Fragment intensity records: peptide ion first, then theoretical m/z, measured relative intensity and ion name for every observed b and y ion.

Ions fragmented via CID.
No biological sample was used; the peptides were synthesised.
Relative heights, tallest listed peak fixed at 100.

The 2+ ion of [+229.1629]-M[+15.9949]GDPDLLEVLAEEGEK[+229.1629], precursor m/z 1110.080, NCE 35
376.276 14 y1
377.206 5 b1
505.318 3 y2
549.254 45 b3
562.340 22 y3
673.374 3 y10++
691.382 16 y4
729.916 1 y11++
761.334 15 b5
820.425 12 y5
874.418 6 b6
891.462 21 y6
893.470 3 y14++
987.502 7 b7
1004.546 22 y7
1116.544 2 b8
1215.613 8 b9
1232.657 13 y9
1328.697 6 b10
1345.741 12 y10
1399.734 5 b11
1458.825 33 y11
1528.777 5 b12
1657.819 3 b13
1670.905 100 y13
1785.932 1 y14
1842.953 2 y15
1843.883 7 b15

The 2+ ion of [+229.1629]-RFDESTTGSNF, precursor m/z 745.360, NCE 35
280.129 1 y2
386.271 2 b1
424.183 2 y4
483.248 2 b6++
525.230 2 y5
533.340 8 b2
562.283 5 b8++
605.799 12 b9++
626.278 2 y6
648.367 40 b3
662.820 100 b10++
713.310 16 y7
777.409 7 b4
842.353 4 y8
864.441 2 b5
957.380 1 y9
965.489 3 b6
1066.537 4 b7
1123.558 4 b8
1210.590 4 b9
1324.633 1 b10

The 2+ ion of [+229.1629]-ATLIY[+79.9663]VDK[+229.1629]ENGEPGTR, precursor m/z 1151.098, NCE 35
402.255 7 b2
430.241 44 y4
515.339 16 b3
559.283 3 y5
608.828 2 y9++
616.305 10 y6
628.423 19 b4
715.875 2 y11++
721.907 1 b8++
730.348 19 y7
786.428 2 b9++
837.390 2 y12++
843.449 1 b10++
859.390 9 y8
871.453 9 b5
893.932 3 y13++
936.481 7 b12++
950.474 3 y14++
970.521 9 b6
1000.998 13 y15++
1013.519 2 b14++
1064.042 13 b15++
1085.548 92 b7
1216.648 100 y9
1331.675 10 y10
1430.744 8 y11
1442.806 5 b8
1571.849 12 b9
1673.773 7 y12
1685.892 5 b10
1742.913 1 b11
1786.857 3 y13
1871.956 25 b12
1899.942 2 y14

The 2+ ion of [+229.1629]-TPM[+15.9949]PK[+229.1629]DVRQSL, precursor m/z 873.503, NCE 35
331.218 7 b1
503.294 2 y4
575.306 1 b3
586.353 2 y8++
602.362 100 y5
700.410 4 b8++
708.398 11 y10++
717.389 2 y6
764.440 3 b9++
807.956 2 b10++
1029.617 1 b5
1144.644 48 b6
1171.700 5 y8
1415.788 10 y10
1527.872 2 b9